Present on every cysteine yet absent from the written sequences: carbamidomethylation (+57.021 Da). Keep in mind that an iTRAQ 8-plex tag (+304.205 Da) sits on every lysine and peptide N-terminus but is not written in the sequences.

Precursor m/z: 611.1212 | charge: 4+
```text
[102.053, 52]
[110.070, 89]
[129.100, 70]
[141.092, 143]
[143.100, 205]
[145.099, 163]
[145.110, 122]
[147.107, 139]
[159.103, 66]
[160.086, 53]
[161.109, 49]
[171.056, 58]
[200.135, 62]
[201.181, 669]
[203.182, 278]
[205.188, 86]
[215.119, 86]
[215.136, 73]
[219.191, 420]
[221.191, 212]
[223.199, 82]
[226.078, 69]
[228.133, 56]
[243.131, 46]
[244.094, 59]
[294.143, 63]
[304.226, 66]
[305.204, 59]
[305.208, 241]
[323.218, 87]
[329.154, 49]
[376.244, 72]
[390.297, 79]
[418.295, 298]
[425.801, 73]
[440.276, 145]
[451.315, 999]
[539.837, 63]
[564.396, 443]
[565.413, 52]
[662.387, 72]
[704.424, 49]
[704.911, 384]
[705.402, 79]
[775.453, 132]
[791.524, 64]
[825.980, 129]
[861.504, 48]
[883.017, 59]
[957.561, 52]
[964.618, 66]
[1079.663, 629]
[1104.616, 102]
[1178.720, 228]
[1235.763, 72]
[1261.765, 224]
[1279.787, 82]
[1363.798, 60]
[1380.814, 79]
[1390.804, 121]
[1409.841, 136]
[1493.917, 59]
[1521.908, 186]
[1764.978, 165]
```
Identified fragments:
y1 +K: 451.315
y2 +I: 564.396
y4 +NL: 791.524
b1 +I: 418.295
b2(2+) +K: 425.801
b4 +ND: 1079.663
b5 +V: 1178.720
b6 +T: 1279.787
b7(2+) +E: 704.911
b8 +L: 1521.908
b9(2+) +E: 825.980
b10 +N: 1764.978
b10(2+): 883.017
b6-18: 1261.765
b7-18: 1390.804
a1: 390.297
a8: 1493.917
int NL: 228.133
int EL: 243.131
int EN: 244.094
E immonium: 102.053
Potential peptides:
1. IKNDVTELENLIK, probability 0.99
Calculated mass: 2440.4669 Da
Protein: Swi5-dependent recombination DNA repair protein 1 homolog (Sfr1, Q8BP27)
Position in protein: 254-266
Measured neutral mass: 2440.456 Da
Residues the ladder does not order: N3-D4

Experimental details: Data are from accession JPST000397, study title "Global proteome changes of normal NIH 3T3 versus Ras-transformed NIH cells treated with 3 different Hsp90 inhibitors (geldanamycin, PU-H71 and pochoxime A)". Biological source: Mus musculus. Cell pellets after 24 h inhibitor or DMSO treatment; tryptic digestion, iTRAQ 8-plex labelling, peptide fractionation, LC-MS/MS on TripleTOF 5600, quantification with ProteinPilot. Conditions of this sample: material: cultured fibroblast cells; time: 24 h treatment; medium: DMEM with 10% fetal bovine serum; mixed in run: normal NIH-3T3 and Ras-transformed NIH-3T3 cells treated with vehicle (DMSO), geldanamycin, PU-H71 or pochoxime A. Protease: trypsin. Instrument: TripleTOF 5600.